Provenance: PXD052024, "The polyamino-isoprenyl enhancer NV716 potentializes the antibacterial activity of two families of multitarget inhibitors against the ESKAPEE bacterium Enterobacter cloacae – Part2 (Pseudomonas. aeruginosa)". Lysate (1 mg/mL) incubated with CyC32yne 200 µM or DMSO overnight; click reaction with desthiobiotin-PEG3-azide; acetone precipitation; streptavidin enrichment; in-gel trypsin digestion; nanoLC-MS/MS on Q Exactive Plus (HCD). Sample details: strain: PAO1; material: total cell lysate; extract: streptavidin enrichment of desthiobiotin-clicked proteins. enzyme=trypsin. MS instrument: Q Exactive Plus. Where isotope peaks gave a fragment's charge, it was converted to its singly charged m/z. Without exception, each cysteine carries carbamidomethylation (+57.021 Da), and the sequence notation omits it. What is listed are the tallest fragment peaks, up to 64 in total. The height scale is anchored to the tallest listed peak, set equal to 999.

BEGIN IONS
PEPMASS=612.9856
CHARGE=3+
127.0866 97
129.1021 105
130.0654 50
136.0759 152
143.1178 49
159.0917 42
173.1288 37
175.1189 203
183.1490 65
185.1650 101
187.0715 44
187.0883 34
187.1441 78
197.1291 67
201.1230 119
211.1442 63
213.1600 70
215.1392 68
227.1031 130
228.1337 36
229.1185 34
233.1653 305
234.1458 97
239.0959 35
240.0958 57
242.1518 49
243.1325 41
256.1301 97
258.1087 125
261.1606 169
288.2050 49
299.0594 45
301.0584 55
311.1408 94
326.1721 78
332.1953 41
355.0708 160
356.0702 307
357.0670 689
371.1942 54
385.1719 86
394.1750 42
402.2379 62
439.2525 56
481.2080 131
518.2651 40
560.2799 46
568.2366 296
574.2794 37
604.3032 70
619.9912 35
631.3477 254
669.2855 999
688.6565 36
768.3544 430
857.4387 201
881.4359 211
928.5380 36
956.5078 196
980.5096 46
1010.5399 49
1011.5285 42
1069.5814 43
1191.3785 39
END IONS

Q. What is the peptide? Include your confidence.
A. LFAGELPEVLVTSSCSK, probability 0.99

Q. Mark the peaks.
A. y2 234.1458 | y3 394.1750 | y4 481.2080 | y5 568.2366 | y6 669.2855 | y7 768.3544 | y8 881.4359 | y9 980.5096 | b2 261.1606 | b3 332.1953 | b5 518.2651 | b6 631.3477 | b8 857.4387 | b9 956.5078 | b10 1069.5814 | y1-18 129.1021 | a2 233.1653 | internal VT-28 173.1288 | internal LP-28 183.1490 | internal VL-28 185.1650 | internal GE 187.0715 | internal VT 201.1230 | internal LP 211.1442 | internal VL 213.1600 | internal EL-28 215.1392 | internal PE 227.1031 | internal EV 229.1185 | internal AGE-18 240.0958 | internal EL 243.1325 | internal AGE 258.1087 | internal PEV 326.1721 | internal AGEL 371.1942 | internal LPEV 439.2525

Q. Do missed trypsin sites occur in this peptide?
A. No missed cleavages.

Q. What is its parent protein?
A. Aromatic-amino-acid aminotransferase (phhC, P43336), residues 231 to 247.